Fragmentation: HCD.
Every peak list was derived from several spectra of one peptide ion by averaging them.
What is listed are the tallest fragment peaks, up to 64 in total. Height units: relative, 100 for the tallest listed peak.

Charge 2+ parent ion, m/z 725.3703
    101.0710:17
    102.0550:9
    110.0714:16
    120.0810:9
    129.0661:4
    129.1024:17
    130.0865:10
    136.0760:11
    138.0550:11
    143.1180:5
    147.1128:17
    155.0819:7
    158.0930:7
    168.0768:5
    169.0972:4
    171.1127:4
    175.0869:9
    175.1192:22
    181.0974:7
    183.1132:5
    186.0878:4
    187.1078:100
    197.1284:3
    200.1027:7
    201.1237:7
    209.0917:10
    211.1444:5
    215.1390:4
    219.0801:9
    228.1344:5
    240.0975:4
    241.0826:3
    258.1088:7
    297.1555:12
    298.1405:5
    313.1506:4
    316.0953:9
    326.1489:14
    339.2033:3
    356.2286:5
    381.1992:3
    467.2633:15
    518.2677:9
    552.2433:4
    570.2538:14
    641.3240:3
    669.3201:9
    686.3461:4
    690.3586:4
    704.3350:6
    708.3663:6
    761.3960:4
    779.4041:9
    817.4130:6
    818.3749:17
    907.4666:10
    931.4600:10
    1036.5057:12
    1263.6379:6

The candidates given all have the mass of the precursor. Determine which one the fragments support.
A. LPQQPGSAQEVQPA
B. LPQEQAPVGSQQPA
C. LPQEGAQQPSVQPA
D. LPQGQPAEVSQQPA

Option A, LPQQPGSAQEVQPA.

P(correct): 0.99
Explained peaks: immonium Q (101.0710), immonium E (102.0550), y2-H2O (169.0972), y2 (187.1078), b2 (211.1444), y3-H2O (297.1555), y3-NH3 (298.1405), int. PGSA (313.1506), b3 (339.2033), b4 (467.2633), int. PGSAQE (570.2538), b7-H2O (690.3586), b7 (708.3663), b8-H2O (761.3960), b8 (779.4041), b9 (907.4666), b10 (1036.5057), b12 (1263.6379)